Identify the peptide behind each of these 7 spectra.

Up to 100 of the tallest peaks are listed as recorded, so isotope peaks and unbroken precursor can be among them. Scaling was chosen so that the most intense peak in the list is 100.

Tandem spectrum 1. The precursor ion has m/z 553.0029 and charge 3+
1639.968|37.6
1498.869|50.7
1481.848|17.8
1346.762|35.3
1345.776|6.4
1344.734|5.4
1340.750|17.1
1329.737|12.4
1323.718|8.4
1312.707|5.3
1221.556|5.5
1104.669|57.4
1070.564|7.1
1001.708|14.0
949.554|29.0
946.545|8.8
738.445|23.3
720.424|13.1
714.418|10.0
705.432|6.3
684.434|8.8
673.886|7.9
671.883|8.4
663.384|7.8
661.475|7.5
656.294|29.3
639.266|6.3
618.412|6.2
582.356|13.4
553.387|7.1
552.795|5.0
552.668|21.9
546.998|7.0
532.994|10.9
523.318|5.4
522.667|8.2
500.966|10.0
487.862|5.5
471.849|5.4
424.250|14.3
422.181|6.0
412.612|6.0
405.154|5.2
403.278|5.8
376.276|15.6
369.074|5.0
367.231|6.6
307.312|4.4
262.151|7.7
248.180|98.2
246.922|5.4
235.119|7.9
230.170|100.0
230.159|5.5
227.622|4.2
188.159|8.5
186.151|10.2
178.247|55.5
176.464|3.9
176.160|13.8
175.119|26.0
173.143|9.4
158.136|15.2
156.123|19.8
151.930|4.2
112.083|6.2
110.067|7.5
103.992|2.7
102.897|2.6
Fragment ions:
  175.119 y1
  262.151 y2
  422.181 y3
  656.294 y5
  1070.564 y7
  1001.708 b3
  618.412 b5++
  405.154 y3-NH3
  639.266 y5-NH3
  546.998 p-H2O+++
  230.170 tag ion
Candidate peptides: {"[+229.1629]-K[+229.1629]GK[+229.1629]PHC[+57.0215]SR": 0.90}

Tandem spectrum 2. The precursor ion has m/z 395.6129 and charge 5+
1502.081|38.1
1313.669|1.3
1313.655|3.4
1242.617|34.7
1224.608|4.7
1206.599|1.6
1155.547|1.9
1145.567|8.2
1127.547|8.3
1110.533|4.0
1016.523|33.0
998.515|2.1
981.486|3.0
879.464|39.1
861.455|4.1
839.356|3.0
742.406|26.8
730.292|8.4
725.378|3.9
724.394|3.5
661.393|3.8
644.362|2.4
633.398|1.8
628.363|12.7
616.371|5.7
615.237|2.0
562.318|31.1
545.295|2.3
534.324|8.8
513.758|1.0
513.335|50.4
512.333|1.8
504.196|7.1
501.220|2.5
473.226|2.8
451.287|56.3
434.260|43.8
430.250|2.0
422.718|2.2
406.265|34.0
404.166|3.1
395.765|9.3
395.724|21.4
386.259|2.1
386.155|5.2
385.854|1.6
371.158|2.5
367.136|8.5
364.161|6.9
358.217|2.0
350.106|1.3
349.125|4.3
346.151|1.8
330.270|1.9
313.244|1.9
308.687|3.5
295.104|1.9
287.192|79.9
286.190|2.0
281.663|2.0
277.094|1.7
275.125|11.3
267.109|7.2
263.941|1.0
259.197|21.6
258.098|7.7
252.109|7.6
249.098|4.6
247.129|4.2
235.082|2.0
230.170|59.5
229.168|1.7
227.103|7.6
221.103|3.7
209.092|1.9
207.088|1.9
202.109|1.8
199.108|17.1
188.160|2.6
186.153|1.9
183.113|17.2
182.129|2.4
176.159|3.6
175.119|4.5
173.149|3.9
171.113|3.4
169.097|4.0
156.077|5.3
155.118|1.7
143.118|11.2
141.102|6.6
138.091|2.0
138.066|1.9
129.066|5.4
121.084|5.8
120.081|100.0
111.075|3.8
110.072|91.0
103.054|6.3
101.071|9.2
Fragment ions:
  513.335 y2
  628.363 y3
  742.406 y4
  879.464 y5
  1016.523 y6
  1145.567 y7
  1242.617 y8
  1313.655 y9
  287.192 b1
  434.260 b2
  562.318 b3
  661.393 b4
  724.394 y4-H2O
  725.378 y4-NH3
  861.455 y5-H2O
  998.515 y6-H2O
  1127.547 y7-H2O
  1224.608 y8-H2O
  545.295 b3-NH3
  644.362 b4-NH3
  259.197 a1
  406.265 a2
  534.324 a3
  141.102 int AP-CO
  143.118 int VA-CO
  169.097 int AP
  171.113 int VA
  199.108 int PE-CO
  209.092 int PE-H2O
  227.103 int PE
  247.129 int HH-CO
  249.098 int EH-H2O
  252.109 int HN
  267.109 int EH
  275.125 int HH
  346.151 int PEH-H2O
  364.161 int PEH
  367.136 int HND
  386.155 int EHH-H2O
  404.166 int EHH
  501.220 int PEHH
  504.196 int HHND
  730.292 int PEHHND
  101.071 immonium Q
  110.072 immonium H
  120.081 immonium F
  230.170 tag ion
  111.075 immonium H 13C
  121.084 immonium F 13C
Candidate peptides: {"[+229.1629]-GFQVAPEHHNDHK[+229.1629]": 0.99}

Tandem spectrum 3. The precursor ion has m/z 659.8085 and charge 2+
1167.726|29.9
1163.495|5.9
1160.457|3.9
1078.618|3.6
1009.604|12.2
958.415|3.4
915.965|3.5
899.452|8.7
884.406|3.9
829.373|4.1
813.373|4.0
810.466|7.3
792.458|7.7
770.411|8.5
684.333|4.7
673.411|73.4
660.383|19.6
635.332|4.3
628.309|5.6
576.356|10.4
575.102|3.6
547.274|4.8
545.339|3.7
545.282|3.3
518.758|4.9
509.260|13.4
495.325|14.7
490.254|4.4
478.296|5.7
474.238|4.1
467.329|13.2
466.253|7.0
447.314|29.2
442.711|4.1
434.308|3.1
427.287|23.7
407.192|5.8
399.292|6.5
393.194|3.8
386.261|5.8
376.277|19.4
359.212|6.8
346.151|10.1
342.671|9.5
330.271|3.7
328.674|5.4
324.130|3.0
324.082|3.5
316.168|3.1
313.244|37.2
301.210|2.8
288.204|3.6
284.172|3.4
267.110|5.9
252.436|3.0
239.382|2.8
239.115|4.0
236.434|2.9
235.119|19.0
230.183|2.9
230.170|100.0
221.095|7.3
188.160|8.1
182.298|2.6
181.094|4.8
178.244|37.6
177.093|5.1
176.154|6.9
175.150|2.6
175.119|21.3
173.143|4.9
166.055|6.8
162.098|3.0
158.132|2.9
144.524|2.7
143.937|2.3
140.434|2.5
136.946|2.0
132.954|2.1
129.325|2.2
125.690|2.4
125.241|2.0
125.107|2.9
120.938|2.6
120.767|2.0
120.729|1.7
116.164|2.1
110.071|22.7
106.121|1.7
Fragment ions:
  175.119 y1
  958.415 y8
  490.254 b2
  547.274 b3
  684.333 b4
  342.671 b4++
  813.373 b5
  407.192 b5++
  884.406 b6
  442.711 b6++
  110.071 immonium H
  230.170 tag ion
Candidate peptides: {"[+229.1629]-MEGHEAMER": 0.90}

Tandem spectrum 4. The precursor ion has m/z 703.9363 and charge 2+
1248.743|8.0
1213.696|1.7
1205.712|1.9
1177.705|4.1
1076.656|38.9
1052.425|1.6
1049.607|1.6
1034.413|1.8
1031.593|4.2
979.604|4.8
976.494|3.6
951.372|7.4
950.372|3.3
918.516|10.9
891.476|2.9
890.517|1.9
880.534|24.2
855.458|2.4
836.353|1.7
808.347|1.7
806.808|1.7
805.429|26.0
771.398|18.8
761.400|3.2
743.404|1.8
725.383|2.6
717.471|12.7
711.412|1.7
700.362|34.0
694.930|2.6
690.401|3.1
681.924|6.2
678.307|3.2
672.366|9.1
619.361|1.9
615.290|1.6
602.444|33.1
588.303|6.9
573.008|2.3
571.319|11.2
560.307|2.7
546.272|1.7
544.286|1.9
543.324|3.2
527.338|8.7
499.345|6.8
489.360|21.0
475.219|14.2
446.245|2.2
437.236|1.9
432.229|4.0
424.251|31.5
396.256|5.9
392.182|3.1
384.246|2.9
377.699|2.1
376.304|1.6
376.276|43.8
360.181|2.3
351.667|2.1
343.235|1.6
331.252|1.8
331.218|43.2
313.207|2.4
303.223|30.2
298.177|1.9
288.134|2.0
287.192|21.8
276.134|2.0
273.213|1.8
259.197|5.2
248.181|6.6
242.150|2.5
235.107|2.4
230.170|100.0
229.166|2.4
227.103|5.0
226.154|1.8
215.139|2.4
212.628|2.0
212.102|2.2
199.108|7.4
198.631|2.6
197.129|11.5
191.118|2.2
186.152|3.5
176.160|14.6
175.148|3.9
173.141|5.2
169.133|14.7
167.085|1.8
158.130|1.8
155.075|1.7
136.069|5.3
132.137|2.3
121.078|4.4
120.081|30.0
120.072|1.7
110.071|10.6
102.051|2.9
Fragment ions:
  376.276 y1
  489.360 y2
  602.444 y3
  717.471 y4
  880.534 y5
  979.604 y6
  1076.656 y7
  331.218 b1
  527.338 b3
  690.401 b4
  805.429 b5
  918.516 b6
  1031.593 b7
  303.223 a1
  499.345 a3
  890.517 a6
  694.930 p-H2O++
  392.182 int YDL
  475.219 int PVYD
  588.303 int PVYDL
  230.170 tag ion
Candidate peptides: {"[+229.1629]-TPVYDLLK[+229.1629]": 0.99}

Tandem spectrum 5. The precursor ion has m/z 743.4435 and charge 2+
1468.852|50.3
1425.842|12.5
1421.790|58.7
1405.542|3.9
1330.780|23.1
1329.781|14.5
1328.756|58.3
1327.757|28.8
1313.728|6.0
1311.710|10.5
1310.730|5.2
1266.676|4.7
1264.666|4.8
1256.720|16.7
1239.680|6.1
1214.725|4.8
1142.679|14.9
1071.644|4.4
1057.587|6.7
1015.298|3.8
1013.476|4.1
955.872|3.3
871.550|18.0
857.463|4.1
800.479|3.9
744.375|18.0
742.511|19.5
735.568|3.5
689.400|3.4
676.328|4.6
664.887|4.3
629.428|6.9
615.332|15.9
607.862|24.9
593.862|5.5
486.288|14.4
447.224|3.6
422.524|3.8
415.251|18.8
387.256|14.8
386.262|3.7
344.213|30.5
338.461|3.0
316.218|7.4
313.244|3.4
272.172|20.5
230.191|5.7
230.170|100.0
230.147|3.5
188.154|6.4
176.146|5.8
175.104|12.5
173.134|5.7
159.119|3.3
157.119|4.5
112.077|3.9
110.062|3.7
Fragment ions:
  272.172 y2
  629.428 y3
  871.550 y5
  1071.644 y7
  1142.679 y8
  344.213 b1
  415.251 b2
  486.288 b3
  615.332 b4
  857.463 b6
  1214.725 b7
  607.862 b7++
  316.218 a1
  387.256 a2
  230.170 tag ion
Candidate peptides: {"[+229.1629]-NAAEELK[+229.1629]PR": 0.99}

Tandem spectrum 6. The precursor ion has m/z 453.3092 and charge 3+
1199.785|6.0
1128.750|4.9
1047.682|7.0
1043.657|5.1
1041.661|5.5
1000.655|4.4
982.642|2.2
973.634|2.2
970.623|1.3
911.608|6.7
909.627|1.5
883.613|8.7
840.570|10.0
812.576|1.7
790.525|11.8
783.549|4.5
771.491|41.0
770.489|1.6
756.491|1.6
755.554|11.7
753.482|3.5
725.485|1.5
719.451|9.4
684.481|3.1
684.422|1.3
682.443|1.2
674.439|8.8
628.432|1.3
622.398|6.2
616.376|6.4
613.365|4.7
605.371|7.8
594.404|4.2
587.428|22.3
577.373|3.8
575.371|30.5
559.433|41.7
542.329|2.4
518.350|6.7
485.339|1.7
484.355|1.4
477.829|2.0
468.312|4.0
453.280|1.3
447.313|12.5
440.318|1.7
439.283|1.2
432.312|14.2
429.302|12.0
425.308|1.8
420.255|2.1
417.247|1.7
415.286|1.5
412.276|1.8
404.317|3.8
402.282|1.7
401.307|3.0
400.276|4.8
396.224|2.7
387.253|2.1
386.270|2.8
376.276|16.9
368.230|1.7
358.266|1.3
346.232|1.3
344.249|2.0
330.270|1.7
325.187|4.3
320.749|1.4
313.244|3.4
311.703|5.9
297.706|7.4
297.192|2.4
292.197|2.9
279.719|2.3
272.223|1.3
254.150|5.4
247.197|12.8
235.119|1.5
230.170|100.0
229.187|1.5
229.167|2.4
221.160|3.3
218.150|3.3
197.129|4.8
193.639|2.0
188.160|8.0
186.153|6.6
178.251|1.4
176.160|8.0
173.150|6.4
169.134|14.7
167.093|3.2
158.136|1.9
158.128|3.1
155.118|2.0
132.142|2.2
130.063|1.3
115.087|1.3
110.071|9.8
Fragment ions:
  376.276 y1
  447.313 y2
  518.350 y3
  575.371 y4
  674.439 y5
  771.491 y6
  587.428 b1
  684.481 b2
  783.549 b3
  840.570 b4
  911.608 b5
  982.642 b6
  358.266 y1-H2O
  429.302 y2-H2O
  412.276 b4-NH3++
  559.433 a1
  755.554 a3
  812.576 a4
  883.613 a5
  254.150 int PVG
  325.187 int PVGA
  396.224 int PVGAA
  230.170 tag ion
Candidate peptides: {"[+229.1629]-K[+229.1629]PVGAAK[+229.1629]": 0.99}

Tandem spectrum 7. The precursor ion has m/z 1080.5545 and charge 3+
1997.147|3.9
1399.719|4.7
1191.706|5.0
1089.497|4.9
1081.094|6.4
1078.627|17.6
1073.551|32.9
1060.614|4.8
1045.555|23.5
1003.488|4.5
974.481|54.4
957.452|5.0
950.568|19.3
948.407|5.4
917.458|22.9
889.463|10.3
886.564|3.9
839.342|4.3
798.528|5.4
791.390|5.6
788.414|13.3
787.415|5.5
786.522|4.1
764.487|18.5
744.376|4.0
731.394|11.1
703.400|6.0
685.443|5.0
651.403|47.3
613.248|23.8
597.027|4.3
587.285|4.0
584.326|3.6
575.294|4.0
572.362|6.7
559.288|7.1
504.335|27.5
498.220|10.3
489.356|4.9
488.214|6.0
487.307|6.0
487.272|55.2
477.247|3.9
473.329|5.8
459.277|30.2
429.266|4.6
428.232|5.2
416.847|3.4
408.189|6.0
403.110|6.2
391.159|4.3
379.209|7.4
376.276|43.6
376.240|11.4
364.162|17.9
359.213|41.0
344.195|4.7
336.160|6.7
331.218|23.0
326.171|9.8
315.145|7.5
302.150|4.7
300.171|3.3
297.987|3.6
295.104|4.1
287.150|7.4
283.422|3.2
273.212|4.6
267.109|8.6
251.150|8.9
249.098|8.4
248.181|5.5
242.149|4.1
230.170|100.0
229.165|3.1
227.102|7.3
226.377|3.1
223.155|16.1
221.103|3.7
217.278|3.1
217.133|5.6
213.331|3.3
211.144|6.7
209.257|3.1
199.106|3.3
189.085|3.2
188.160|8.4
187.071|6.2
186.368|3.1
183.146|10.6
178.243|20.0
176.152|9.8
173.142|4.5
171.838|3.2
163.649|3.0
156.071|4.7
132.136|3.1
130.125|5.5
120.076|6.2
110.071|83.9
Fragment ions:
  376.276 y1
  504.335 y2
  651.403 y3
  764.487 y4
  950.568 y5
  1078.627 y6
  1191.706 y7
  359.213 b1
  487.272 b2
  584.326 b3
  731.394 b4
  788.414 b5
  917.458 b6
  974.481 b7
  1073.551 b8
  487.307 y2-NH3
  957.452 b7-NH3
  331.218 a1
  459.277 a2
  703.400 a4
  889.463 a6
  1045.555 a8
  187.071 int GE
  199.106 int PE-CO
  211.144 int PL
  223.155 int HI-CO
  227.102 int PE
  242.149 int IQ
  249.098 int EH-H2O
  251.150 int HI
  267.109 int EH
  287.150 int QW-CO
  300.171 int WI
  302.150 int PFG
  315.145 int QW
  326.171 int PLD
  364.162 int PEH
  379.209 int HIQ
  391.159 int FGEG
  403.110 int DGDD
  428.232 int IQW
  477.247 int PEHI
  488.214 int PFGEG
  498.220 int PLDGD
  587.285 int PFGEGV
  613.248 int PLDGDD
  791.390 int PEHIQW
  110.071 immonium H
  230.170 tag ion
Candidate peptides: {"[+229.1629]-EQPFGEGVPLDGDDPEHIQWIFQK[+229.1629]": 0.99}

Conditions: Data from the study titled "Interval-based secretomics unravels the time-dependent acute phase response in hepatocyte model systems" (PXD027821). Taxon: Homo sapiens. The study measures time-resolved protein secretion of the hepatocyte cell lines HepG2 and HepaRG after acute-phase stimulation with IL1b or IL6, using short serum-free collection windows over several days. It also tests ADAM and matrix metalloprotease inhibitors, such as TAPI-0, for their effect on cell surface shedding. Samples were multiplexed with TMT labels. Digestion protease: trypsin. Instrument = Q Exactive.